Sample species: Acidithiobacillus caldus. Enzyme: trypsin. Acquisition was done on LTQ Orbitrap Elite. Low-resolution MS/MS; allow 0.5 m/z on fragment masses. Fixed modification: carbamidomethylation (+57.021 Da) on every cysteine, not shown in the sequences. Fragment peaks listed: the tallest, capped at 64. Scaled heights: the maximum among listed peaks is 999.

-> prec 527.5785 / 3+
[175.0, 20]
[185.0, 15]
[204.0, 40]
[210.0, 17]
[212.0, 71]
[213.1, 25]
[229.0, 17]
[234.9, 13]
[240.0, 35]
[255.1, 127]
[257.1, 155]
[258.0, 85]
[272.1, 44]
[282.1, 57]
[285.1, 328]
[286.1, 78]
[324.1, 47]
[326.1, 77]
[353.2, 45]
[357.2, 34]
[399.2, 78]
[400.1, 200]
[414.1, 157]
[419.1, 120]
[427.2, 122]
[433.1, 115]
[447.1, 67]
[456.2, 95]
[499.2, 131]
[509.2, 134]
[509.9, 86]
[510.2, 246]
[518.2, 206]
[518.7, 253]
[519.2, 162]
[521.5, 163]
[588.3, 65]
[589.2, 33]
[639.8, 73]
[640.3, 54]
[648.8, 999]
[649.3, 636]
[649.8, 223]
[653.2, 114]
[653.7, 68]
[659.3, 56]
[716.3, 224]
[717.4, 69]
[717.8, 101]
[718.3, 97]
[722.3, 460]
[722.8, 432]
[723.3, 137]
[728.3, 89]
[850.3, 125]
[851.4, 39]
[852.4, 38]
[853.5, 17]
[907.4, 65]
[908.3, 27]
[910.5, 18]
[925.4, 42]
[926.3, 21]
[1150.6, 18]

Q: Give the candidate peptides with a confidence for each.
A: HFGGSQGGHGASPQEK
Estimated probability: 99%
Alternatives: none in contention

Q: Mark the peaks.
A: 648.8 -> y14^2, 722.3 -> y15^2, 285.1 -> b2, 716.3 -> y7, 521.5 -> precursor-18^3, 414.1 -> y13^3, 257.1 -> a2, 427.2 -> y8^2, 433.1 -> b9^2 or y14^3, 653.2 -> b7-18 or b14^2, 717.8 -> b15^2, 728.3 -> b8, 399.2 -> b4, 639.8 -> y14-18^2, 717.4 -> y7 isotope, 588.3 -> y5, 659.3 -> y6, 324.1 -> b3-18, 910.5 -> y9

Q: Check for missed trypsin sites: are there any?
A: It has none.

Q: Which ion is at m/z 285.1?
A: mz=285.1; ion=b2; description=the first 2 residues (HF), charge 1+

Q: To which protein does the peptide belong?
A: Probable periplasmic serine endoprotease DegP-like (BAE30_15700, A0A1E7YRS8), residues 101 to 116; it is shared, with other genes numbering 1.

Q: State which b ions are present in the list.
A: b2, b4, b8 and b15.